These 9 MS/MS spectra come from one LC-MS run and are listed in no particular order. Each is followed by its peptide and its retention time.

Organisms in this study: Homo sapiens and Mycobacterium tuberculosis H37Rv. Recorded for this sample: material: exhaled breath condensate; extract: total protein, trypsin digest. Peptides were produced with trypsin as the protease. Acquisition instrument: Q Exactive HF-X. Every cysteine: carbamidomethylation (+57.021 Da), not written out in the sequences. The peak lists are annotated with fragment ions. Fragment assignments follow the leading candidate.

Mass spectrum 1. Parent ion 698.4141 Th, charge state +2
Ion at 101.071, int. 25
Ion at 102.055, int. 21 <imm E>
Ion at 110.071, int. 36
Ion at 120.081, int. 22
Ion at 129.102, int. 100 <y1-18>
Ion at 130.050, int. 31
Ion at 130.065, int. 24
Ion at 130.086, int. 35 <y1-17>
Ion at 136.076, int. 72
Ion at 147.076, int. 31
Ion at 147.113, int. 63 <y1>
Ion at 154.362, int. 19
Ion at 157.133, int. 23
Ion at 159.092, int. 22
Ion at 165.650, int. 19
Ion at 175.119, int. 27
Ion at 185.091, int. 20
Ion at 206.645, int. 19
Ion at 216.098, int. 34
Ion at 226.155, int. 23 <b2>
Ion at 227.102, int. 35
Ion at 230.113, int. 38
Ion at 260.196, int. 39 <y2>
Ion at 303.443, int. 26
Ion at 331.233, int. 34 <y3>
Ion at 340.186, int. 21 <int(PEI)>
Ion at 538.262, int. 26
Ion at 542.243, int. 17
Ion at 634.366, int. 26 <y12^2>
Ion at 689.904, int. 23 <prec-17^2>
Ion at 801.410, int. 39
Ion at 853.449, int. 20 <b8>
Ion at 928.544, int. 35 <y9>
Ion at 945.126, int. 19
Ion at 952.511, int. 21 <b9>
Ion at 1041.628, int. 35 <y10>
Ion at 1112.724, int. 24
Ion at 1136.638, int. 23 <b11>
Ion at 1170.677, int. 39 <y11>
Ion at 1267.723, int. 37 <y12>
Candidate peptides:
1. KPEIAEANVLALK 0.99
RT: 37.5 min

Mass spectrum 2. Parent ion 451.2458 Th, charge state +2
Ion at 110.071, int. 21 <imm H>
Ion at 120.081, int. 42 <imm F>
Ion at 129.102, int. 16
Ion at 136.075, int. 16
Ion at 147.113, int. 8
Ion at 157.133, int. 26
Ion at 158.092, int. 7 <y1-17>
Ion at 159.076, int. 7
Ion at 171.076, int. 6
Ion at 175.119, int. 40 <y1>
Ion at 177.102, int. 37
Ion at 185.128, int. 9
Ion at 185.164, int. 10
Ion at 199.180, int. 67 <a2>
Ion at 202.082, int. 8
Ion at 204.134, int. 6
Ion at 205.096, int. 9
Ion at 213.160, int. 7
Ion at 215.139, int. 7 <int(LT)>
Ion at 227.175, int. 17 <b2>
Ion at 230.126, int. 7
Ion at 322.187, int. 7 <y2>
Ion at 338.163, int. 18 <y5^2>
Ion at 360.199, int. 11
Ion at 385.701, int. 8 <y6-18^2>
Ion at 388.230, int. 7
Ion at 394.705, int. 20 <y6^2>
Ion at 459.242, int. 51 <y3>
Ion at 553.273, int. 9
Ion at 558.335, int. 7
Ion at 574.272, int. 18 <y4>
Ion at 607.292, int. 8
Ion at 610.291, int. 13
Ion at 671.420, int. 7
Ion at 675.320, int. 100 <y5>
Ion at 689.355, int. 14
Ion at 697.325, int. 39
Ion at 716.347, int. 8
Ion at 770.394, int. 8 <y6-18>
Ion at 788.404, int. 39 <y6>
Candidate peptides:
1. ILTDHFR 0.90
RT: 21.3 min

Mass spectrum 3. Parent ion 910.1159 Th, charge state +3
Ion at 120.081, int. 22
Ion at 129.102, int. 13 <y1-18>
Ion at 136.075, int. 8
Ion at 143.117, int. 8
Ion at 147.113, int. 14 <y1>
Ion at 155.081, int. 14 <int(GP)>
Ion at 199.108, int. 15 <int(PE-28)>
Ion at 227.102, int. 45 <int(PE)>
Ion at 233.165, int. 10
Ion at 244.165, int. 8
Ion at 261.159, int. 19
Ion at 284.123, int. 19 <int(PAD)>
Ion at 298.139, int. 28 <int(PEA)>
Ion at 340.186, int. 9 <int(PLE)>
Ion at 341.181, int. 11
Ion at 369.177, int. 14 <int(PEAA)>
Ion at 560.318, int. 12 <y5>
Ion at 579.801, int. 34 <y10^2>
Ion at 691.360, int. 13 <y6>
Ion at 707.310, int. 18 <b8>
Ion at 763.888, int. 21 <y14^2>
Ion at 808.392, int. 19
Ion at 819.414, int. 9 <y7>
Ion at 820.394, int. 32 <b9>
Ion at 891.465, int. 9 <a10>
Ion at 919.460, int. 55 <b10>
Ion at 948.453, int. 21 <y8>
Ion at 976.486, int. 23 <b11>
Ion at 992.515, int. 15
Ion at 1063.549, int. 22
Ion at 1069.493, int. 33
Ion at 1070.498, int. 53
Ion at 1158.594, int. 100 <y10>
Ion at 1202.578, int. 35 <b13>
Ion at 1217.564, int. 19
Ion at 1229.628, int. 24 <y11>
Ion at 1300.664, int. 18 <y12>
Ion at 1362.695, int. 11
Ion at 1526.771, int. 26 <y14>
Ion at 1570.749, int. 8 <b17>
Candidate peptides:
1. THGAGPADLVGPEPEAAPLEQMGLGWK 0.99
RT: 62.6 min

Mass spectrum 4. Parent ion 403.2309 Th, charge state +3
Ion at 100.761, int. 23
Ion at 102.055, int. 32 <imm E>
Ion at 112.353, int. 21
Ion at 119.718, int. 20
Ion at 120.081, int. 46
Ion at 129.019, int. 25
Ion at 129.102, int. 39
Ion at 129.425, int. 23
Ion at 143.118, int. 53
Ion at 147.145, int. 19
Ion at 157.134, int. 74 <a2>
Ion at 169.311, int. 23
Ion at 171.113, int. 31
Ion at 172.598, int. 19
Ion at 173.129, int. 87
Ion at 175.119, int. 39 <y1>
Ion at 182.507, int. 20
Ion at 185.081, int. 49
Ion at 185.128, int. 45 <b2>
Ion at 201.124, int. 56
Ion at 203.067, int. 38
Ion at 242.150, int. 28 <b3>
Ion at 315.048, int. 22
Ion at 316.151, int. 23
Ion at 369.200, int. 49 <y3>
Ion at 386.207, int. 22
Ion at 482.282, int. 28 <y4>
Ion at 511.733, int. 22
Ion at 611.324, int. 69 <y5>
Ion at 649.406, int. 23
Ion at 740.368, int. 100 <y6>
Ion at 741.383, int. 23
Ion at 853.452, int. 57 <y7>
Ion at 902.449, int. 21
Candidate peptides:
1. LAGLLEELGHR 0.99
RT: 44.3 min

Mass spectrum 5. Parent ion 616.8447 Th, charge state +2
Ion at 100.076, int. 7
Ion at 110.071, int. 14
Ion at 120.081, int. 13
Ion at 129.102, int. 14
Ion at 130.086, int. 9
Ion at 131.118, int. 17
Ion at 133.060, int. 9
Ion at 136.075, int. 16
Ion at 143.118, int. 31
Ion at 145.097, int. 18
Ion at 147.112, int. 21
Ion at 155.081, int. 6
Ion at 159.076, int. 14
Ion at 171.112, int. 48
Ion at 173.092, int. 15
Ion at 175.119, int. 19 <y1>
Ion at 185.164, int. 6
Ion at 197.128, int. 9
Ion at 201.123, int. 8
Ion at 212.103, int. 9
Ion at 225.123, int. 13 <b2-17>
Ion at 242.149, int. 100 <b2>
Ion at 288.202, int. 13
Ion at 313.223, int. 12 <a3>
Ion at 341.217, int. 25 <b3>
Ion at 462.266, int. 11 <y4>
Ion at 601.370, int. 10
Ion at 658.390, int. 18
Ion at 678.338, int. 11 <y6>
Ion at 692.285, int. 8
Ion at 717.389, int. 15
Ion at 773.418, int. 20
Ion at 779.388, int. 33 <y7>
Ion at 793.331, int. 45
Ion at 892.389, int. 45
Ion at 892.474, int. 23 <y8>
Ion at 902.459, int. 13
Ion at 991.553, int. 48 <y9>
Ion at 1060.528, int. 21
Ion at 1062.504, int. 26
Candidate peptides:
1. LQVLTTDTSVR 0.99
Probably co-isolated: ATGTEDGPPFIK (2+), giving 147.112 = y1, 173.092 = b2, 601.370 = y5, 658.390 = y6, 773.418 = y7, 902.459 = y8, 1060.528 = y10
RT: 33.0 min

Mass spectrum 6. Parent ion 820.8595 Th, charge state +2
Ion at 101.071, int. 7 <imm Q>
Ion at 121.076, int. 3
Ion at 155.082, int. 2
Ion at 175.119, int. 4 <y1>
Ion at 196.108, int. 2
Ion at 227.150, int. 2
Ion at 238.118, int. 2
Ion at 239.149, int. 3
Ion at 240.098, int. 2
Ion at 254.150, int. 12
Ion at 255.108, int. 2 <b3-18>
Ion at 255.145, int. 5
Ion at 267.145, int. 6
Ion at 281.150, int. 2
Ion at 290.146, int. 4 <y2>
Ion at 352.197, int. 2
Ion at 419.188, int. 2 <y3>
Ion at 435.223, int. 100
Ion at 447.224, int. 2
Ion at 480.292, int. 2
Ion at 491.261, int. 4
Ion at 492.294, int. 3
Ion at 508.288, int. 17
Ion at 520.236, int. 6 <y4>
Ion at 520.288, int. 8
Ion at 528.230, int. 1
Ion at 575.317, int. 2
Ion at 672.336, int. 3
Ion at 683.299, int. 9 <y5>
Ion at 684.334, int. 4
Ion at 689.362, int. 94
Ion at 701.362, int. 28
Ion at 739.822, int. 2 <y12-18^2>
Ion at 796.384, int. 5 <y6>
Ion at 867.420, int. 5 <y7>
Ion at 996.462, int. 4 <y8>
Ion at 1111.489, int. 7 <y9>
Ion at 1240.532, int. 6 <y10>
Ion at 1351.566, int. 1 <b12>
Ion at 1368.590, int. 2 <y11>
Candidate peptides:
1. GSQQEDEALYTEDR 0.99
RT: 22.9 min

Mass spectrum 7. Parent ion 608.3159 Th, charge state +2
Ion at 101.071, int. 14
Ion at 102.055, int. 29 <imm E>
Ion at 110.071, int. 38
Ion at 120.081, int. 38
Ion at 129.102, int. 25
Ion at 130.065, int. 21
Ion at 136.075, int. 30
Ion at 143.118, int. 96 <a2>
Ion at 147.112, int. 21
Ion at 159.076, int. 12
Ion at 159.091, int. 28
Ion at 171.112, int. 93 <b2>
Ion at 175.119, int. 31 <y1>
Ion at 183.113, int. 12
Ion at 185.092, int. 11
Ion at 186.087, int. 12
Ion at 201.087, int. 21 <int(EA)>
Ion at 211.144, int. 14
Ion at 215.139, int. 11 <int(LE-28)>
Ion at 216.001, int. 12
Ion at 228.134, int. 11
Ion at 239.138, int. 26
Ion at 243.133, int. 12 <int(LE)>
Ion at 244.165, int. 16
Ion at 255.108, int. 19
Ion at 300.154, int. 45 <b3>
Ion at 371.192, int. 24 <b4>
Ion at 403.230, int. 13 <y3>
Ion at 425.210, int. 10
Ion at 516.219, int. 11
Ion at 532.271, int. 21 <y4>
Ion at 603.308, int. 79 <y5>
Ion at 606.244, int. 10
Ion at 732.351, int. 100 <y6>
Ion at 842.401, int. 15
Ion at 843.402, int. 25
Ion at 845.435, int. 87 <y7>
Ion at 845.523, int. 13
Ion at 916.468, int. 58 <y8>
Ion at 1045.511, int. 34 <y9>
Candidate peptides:
1. GLEALEAEVER 0.99
RT: 45.7 min

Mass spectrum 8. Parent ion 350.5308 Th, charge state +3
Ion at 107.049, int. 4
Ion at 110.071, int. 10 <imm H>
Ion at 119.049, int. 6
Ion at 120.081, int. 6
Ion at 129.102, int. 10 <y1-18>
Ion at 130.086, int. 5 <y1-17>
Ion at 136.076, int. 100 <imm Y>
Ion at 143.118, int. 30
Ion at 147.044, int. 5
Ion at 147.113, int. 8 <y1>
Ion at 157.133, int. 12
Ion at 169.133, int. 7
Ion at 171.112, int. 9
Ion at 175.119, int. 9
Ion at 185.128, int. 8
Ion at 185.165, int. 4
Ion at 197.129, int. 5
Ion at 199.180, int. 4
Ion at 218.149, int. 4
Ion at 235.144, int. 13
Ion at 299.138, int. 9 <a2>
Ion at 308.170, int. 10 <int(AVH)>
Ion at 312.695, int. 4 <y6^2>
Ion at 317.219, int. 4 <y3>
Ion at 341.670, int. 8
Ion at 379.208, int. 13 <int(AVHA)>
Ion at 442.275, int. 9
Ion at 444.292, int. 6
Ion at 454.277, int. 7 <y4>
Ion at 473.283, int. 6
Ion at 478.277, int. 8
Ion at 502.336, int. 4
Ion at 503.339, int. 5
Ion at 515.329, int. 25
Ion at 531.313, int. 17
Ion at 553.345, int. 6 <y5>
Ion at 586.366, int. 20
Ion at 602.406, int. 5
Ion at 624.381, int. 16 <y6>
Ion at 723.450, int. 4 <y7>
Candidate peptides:
1. YYVAVHAVK 0.99
RT: 21.0 min

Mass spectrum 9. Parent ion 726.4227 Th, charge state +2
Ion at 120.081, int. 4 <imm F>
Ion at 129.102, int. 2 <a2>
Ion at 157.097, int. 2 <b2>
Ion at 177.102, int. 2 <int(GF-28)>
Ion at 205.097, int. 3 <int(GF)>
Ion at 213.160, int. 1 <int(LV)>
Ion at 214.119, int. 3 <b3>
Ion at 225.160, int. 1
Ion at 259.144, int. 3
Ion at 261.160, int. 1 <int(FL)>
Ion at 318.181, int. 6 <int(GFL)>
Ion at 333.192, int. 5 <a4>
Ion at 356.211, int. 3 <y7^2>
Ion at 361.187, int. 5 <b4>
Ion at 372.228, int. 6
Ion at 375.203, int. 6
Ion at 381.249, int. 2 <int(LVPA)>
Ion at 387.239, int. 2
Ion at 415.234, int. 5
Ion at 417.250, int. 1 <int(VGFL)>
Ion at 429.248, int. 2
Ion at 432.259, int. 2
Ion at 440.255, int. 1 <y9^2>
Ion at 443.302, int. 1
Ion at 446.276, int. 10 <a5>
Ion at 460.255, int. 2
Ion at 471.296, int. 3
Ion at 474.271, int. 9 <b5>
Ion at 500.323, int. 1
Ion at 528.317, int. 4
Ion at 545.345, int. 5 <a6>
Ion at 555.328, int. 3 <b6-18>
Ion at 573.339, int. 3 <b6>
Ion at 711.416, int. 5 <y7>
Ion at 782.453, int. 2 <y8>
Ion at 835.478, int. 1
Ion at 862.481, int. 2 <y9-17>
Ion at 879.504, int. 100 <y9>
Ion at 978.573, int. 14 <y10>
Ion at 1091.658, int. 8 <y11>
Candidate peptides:
1. GVGFLVPAPGATPIR 0.99
RT: 57.0 min